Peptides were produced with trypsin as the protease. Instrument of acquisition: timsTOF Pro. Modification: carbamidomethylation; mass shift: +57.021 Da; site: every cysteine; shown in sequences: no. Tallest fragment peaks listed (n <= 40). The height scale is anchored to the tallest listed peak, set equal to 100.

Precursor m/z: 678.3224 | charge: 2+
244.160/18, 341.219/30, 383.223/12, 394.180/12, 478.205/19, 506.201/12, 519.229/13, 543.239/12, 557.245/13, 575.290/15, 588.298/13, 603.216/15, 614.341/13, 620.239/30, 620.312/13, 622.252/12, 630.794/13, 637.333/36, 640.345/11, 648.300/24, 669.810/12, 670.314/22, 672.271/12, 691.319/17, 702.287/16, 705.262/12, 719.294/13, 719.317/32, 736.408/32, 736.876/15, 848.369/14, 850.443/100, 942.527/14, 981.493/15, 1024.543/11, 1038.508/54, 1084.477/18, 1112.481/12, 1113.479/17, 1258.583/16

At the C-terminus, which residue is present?
K, lysine.

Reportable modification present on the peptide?
No, none.

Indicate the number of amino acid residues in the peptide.
12 amino acid residues.

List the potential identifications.
PGYGMNVQQHPK [0.99]

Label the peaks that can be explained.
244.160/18 y2+, 341.219/30 ?, 383.223/12 ?, 394.180/12 internal QQH, 478.205/19 a5+, 506.201/12 b5+, 519.229/13 ?, 543.239/12 ?, 557.245/13 ?, 575.290/15 ?, 588.298/13 ?, 603.216/15 b6-NH3+, 614.341/13 ?, 620.239/30 b6+, 620.312/13 y5-NH3+, 622.252/12 ?, 630.794/13 ?, 637.333/36 y5+, 640.345/11 ?, 648.300/24 ?, 669.810/12 precursor-NH3++, 670.314/22 ?, 672.271/12 ?, 691.319/17 a7+, 702.287/16 b7-NH3+, 705.262/12 ?, 719.294/13 ?, 719.317/32 b7+, 736.408/32 y6+, 736.876/15 ?, 848.369/14 ?, 850.443/100 y7+, 942.527/14 ?, 981.493/15 y8+, 1024.543/11 ?, 1038.508/54 y9+, 1084.477/18 ?, 1112.481/12 b10+, 1113.479/17 ?, 1258.583/16 y11+

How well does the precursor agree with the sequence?
Referenced to the computed m/z of 678.3299, the error is -11.0 ppm.

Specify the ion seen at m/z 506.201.
That's b5+ at m/z 506.201, in other words the first 5 residues (PGYGM), charge 1+.

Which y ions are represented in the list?
y2, y5, y6, y7, y8, y9 and y11.